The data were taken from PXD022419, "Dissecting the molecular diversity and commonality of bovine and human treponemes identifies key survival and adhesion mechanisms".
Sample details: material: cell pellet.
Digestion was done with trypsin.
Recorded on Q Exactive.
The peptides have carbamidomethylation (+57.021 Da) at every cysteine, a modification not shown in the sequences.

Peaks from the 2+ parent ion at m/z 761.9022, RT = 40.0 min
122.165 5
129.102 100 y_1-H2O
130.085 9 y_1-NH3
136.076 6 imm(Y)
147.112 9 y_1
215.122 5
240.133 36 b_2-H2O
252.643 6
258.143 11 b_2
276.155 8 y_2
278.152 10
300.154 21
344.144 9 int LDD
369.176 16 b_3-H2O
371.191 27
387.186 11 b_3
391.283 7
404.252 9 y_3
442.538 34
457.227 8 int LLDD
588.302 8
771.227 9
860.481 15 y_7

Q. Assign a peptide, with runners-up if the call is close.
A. EKEYLLDDIKEK
P(correct): 0.99

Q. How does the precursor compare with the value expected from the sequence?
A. Against the calculated m/z of 761.9036, the error is -1.8 ppm.

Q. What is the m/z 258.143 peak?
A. m/z 258.143 corresponds to b_2, i.e. the first 2 residues (EK), charge 1+.